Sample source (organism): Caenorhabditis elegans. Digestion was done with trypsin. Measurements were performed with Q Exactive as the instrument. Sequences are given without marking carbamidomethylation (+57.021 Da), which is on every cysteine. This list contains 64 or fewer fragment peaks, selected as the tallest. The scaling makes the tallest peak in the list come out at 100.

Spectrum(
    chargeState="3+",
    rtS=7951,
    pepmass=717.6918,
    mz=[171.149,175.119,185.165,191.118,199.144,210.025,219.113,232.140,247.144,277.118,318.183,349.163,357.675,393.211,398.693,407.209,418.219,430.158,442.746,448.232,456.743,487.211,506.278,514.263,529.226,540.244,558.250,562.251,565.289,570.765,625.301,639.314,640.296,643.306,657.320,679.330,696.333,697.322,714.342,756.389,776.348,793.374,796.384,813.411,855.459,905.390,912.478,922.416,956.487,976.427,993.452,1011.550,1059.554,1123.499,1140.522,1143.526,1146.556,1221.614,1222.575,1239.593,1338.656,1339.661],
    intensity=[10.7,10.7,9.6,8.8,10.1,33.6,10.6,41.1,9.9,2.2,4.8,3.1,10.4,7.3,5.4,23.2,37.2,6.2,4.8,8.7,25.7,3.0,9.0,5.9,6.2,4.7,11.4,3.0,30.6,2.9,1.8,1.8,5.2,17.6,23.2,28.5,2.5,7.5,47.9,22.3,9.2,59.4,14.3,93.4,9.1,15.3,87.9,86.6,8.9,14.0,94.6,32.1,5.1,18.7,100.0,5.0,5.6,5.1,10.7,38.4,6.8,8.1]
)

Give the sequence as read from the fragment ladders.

With m/z 717.6918 and charge 3+, the precursor has a neutral mass of 2150.054 Da.

The y series is read from the C-terminus and starts from water plus a proton (19.018):
y1 175.119: +156.101 = R
y2 232.140: +57.021 = G
y3 418.219: +186.079 = W
y4 565.289: +147.070 = F
y5 679.330: +114.041 = N
y6 793.374: +114.044 = N
y7 922.416: +129.042 = E
y8 993.452: +71.036 = A
y9 1140.522: +147.070 = F
y10 1239.593: +99.071 = V
y11 1338.656: +99.063 = V
End of the y ladder to MH+: 812.40 = a gap, left open

b series, N-terminal residue first, counted from a proton (1.007):
b? 514.263: +513.256 = a gap, left open
b? 643.306: +129.043 = E
b? 714.342: +71.036 = A
b? 813.411: +99.069 = V
b? 912.478: +99.067 = V
b? 1011.550: +99.072 = V

What the steps support is [513.256 Da]EAVVVFAENNFWGR; they leave the rest open.

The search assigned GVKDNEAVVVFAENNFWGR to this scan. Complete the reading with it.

Gap 513.256 -> GVKDN (513.255)
Its calculated mass is 2150.055 Da, and the precursor gives 2150.054.

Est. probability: 99%
Peak annotations: int. VV-CO (171.149); y1 (175.119); int. FA-CO (191.118); int. VV (199.144); int. FA (219.113); y2 (232.140); int. VF (247.144); int. VFA (318.183); b7-NH3²⁺ (349.163); b7²⁺ (357.675); b8-NH3²⁺ (398.693); b8²⁺ (407.209); y3 (418.219); int. DNEA (430.158); b9-NH3²⁺ (448.232); b9²⁺ (456.743); b10²⁺ (506.278); b5 (514.263); y9-NH3²⁺ (562.251); y4 (565.289); y9²⁺ (570.765); b6 (643.306); y5 (679.330); b7-H2O (696.333); b7-NH3 (697.322); b7 (714.342); y6-NH3 (776.348); y6 (793.374); b8-NH3 (796.384); b8 (813.411); y7-NH3 (905.390); b9 (912.478); y7 (922.416); y8-NH3 (976.427); y8 (993.452); b10 (1011.550); y9-NH3 (1123.499); y9 (1140.522); y10-NH3 (1222.575); y10 (1239.593); y11 (1338.656); y11 13C (1339.661)